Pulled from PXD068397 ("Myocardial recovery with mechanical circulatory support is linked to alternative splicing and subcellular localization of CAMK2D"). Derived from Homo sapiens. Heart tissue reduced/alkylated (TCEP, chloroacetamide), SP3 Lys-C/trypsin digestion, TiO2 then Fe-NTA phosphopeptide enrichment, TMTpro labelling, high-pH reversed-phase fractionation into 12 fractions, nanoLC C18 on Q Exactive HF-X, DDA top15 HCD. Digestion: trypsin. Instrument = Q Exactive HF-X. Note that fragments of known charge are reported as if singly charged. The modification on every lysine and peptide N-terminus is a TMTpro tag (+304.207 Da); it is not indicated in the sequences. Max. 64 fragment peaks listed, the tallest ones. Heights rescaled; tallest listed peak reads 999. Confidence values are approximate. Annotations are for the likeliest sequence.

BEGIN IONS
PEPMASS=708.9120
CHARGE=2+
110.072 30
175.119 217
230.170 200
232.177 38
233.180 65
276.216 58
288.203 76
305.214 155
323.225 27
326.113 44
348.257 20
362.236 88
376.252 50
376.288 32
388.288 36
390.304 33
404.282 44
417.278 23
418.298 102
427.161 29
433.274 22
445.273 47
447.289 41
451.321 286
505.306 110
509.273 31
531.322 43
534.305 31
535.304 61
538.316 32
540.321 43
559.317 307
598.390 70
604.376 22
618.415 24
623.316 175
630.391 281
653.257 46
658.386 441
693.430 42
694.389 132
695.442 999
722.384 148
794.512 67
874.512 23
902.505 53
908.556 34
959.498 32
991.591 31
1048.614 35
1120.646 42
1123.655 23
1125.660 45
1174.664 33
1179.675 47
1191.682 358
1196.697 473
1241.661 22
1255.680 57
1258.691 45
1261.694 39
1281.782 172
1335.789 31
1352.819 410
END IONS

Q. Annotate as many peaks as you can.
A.
whole tag 305.214
b1 362.236
b2-CH4SO 445.273
y1 451.321
b2 509.273
b3-CH4SO 559.317
y2 598.390
b3 623.316
b4-CH4SO 658.386
a4 694.389
y3 695.442
b4 722.384
y4 794.512
b6-CH4SO 902.505
y5 908.556
y6-CH4SO 991.591

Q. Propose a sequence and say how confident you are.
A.
  GM(+15.99)NVPFK: 99%